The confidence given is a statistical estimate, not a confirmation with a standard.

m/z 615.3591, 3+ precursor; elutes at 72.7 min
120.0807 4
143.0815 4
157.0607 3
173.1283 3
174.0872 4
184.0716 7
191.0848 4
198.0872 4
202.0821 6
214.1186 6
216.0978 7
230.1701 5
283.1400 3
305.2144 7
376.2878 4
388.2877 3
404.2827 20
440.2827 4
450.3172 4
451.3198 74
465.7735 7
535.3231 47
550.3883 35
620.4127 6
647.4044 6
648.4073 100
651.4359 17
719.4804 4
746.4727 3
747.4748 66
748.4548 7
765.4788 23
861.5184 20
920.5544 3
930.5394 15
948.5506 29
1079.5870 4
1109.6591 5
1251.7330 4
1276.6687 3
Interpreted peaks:
ion	m/z
y1	451.3198
y2	550.3883
y3	651.4359
y4	765.4788
b1	404.2827
b2	535.3231
b3	648.4073
b4	747.4748
b5	861.5184
b6	948.5506
b7	1079.5870
y4-NH3	748.4548
b6-H2O	930.5394
b9-H2O	1276.6687
a1	376.2878
a3	620.4127
a4	719.4804
a6	920.5544
internal NS-CO	174.0872
internal NS-H2O	184.0716
internal NT-H2O	198.0872
internal NS	202.0821
internal VN	214.1186
internal NT	216.0978
cleaved tag	305.2144
Candidate sequences: {"[TMTpro]-VMLVNSMNTVK[TMTpro]": "99%"}
Molecular formula: C68[13C]14H144N16[15N]4O22S2
Matched intensity: 89%
Bond coverage: 10 of 10
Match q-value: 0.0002
From protein: Vinculin (Vcl, P85972)
Organism: Rattus norvegicus
Observed mass: 1843.055 Da
Order taken from the database: none

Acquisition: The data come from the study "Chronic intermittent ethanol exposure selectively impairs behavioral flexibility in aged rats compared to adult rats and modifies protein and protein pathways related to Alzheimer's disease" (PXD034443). This one is from Rattus norvegicus. The protein sample was treated with trypsin for digestion. Run on Q Exactive HF.